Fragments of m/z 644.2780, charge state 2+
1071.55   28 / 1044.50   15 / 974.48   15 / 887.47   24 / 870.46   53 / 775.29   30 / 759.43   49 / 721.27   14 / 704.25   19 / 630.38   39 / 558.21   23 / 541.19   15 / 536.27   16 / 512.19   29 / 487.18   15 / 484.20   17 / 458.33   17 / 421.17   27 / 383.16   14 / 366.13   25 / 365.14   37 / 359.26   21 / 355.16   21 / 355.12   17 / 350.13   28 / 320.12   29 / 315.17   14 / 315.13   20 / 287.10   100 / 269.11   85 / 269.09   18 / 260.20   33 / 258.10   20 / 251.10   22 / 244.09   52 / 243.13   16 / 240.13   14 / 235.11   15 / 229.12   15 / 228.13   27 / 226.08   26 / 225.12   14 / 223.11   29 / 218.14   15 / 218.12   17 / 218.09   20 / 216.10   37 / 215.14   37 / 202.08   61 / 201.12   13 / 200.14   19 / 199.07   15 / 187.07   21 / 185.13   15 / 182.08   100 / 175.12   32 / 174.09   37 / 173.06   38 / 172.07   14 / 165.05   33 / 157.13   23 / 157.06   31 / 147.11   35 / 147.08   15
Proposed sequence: NEQDAYAINSY
Conf.: confident, 99%
PTMs: none | Calculated mass: 1286.5415 Da | Matched intensity: 34% | Backbone bonds with an ion: 6 of 10 | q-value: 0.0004 | Precursor neutral mass: 1286.541 Da
Matched peaks:
182.08 y1
269.11 y2
244.09 b2
365.14 y3-H2O
216.10 a2
775.29 b7-NH3
350.13 int DAY
421.17 int DAYA
226.08 b2-H2O
366.13 y3-NH3
558.21 b5
251.10 y2-H2O
315.13 int QDA
704.25 b6-NH3
355.12 b3-NH3
487.18 b4
541.19 b5-NH3
721.27 b6
315.17 int INS

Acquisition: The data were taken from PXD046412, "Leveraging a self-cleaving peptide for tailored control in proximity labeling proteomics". The sample analysed here came from Homo sapiens. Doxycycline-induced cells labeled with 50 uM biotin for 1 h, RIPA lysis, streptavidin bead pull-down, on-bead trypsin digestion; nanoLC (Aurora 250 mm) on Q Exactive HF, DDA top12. Conditions of this sample: material: cells; extract: streptavidin pull-down of biotinylated proteins. Cleaved with trypsin. Analysis was carried out on Q Exactive HF. The software merged each recognised isotope cluster into one peak at charge 1.